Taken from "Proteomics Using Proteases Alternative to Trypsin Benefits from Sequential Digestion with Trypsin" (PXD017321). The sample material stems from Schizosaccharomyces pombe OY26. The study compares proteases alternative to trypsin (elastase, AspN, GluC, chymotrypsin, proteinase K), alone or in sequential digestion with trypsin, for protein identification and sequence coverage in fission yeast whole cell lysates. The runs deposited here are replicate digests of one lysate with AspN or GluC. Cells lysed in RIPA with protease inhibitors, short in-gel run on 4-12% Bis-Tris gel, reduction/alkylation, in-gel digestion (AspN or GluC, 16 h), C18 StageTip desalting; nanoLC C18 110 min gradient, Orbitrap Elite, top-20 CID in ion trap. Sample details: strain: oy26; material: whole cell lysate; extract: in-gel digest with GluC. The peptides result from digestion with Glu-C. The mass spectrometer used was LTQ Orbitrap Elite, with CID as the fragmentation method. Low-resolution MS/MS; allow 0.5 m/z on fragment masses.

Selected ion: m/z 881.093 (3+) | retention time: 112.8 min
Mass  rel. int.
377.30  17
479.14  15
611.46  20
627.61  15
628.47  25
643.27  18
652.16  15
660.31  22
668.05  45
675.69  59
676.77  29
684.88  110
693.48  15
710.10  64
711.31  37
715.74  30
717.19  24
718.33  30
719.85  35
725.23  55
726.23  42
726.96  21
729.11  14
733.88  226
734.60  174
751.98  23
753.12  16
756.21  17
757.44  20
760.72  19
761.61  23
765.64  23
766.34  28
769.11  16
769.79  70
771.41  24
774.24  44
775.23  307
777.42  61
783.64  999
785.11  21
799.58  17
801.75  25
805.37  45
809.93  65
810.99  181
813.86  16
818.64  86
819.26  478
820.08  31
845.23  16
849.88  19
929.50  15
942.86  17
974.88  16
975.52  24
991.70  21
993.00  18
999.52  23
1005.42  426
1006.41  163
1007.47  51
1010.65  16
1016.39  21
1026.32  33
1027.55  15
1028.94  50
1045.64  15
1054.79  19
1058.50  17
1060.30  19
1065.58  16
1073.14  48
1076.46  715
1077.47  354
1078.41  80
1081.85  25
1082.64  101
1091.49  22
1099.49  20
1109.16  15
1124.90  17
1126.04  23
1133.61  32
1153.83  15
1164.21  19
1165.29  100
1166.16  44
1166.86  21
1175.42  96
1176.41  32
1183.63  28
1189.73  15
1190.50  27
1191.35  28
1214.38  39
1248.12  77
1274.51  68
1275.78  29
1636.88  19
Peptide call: NFDPLGIHTGDSIVVAPSQTLSDEE
ID confidence: secure
Modified residues: none; Formula: C114H177N29O43; Protein: Carbamoyl phosphate synthase arginine-specific large chain, mitochondrial (arg4, O94313); Residues: 313-337; Protein's organism: Schizosaccharomyces pombe; Observed mass: 2640.257 Da; Residues the ladder does not order: N1-F2, D3-G6, H8-I13, P17-E25
Peak assignments: b14 2+ at 733.88, b7 at 757.44, b15 2+ at 783.64, b16 2+ at 819.26, y19 2+ at 999.52, y9 at 1005.42, y9 isotope at 1006.41, y10 at 1076.46, y10 isotope at 1077.47, y11 at 1175.42, y11 isotope at 1176.41, y23 2+ at 1190.50, y12 at 1274.51